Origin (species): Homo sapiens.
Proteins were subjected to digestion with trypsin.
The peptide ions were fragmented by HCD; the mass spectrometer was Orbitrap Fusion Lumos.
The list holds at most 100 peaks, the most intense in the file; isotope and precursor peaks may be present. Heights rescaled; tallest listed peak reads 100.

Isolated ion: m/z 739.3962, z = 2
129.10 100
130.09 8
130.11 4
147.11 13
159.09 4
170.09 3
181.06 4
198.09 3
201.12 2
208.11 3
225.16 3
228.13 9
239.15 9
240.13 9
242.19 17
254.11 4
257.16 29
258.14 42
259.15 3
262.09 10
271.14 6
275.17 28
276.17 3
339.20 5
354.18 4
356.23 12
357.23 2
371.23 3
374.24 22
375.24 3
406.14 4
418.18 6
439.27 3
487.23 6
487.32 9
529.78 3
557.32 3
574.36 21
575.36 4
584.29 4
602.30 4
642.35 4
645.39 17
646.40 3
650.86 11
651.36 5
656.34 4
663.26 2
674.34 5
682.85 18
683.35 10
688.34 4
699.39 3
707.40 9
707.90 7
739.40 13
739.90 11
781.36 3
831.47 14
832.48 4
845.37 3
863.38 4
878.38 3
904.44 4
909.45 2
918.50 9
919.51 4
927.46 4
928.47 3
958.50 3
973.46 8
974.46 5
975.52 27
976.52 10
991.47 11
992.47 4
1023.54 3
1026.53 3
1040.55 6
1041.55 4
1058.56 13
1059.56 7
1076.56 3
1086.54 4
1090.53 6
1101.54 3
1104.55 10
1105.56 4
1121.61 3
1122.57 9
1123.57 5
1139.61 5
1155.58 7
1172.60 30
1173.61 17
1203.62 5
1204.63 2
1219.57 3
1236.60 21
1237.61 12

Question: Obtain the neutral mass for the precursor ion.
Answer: M = (m/z − 1.00728) × 2 = 1476.778 Da.

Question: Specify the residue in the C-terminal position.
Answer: K = lysine.

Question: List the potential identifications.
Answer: IKNM[Oxidation]GSWASLVQK
P(correct): 99%

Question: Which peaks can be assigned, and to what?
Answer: 129.10: y1-18, 130.09: y1-17, 130.11: y1-18 isotope, 147.11: y1, 159.09: imm. W, 201.12: internal SL, 225.16: b2-17, 228.13: internal VQ, 242.19: b2, 257.16: y2-18, 258.14: y2-17, 259.15: y2-17 isotope, 262.09: internal NM[Oxidation], 275.17: y2, 276.17: y2 isotope, 339.20: b3-17, 356.23: b3, 371.23: internal ASLV, 374.24: y3, 375.24: y3 isotope, 406.14: internal NM[Oxidation]GS, 439.27: b4-64, 487.23: b9-18^2+, 487.32: y4, 574.36: y5, 575.36: y5 isotope, 645.39: y6, 646.40: y6 isotope, 650.86: y12-64^2+, 651.36: y12-64^2+ isotope, 674.34: y12-17^2+, 682.85: y12^2+, 683.35: y12^2+ isotope, 707.40: parent-64^2+, 707.90: parent-64^2+ isotope, 739.40: parent^2+, 739.90: parent^2+ isotope, 831.47: y7, 832.48: y7 isotope, 904.44: b8, 918.50: y8, 919.51: y8 isotope, 958.50: y9-17, 973.46: b9-18, 974.46: b9-18 isotope, 975.52: y9, 976.52: y9 isotope, 991.47: b9, 992.47: b9 isotope, 1040.55: b10-64, 1041.55: b10-64 isotope, 1058.56: y10-64, 1059.56: y10-64 isotope, 1076.56: a10, 1086.54: b10-18, 1104.55: b10, 1105.56: b10 isotope, 1122.57: y10, 1123.57: y10 isotope, 1172.60: y11-64, 1173.61: y11-64 isotope, 1203.62: b11, 1219.57: y11-17, 1236.60: y11, 1237.61: y11 isotope

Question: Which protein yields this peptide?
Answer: Bromodomain-containing protein 4 (BRD4, O60885), residues 1196 to 1208.

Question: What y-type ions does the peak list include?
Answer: y1, y2, y3, y4, y5, y6, y7, y8, y9, y10, y11 and y12.

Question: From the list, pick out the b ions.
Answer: b2, b3, b8, b9, b10 and b11.